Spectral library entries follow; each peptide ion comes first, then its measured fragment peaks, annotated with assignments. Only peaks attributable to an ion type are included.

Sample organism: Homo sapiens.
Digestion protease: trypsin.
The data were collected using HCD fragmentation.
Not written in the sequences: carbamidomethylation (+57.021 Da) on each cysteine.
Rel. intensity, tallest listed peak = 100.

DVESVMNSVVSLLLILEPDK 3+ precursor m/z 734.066
102.056/9[E immonium] 104.054/61[M immonium] 129.103/10[y1-18] 147.113/22[y1] 187.108/100[a2] 215.103/60[b2]
262.141/20[y2] 314.208/8[internal-SLL] 344.144/23[b3] 359.194/78[y3] 413.167/33[b4-18] 470.225/56[y4-18]
488.235/39[y4] 512.234/31[b5-18] 601.316/28[y5] 714.402/40[y6] 827.479/31[y7] 940.562/12[y8]
1140.674/18[y10]
Est. probability: 99%

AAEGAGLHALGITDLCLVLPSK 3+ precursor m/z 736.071
102.055/12[E immonium] 110.072/10[H immonium] 115.087/36[a2] 129.102/15[y1-18] 130.087/8[y1-17] 133.043/17[C(cam) immonium]
143.082/37[b2] 147.113/17[y1] 157.097/7[y3-18^2] 234.145/14[y2] 242.151/4[internal-AGL] 244.129/6[a3]
313.188/9[y3-18] 330.167/7[internal-ITD] 331.198/100[y3] 373.190/13[internal-CLV] 426.275/6[y4-18] 444.282/40[y4]
543.349/13[y5] 639.338/7[b14^2] 656.437/18[y6] 730.387/7[precursor-17^3] 778.379/9[b9] 816.466/26[y7]
891.478/11[b10] 929.546/11[y8] 948.490/18[b11] 968.033/6[y19^2] 1044.572/6[y9] 1045.584/7[y9 iso1]
1061.576/14[b12] 1145.622/10[y10]
Est. probability: 99%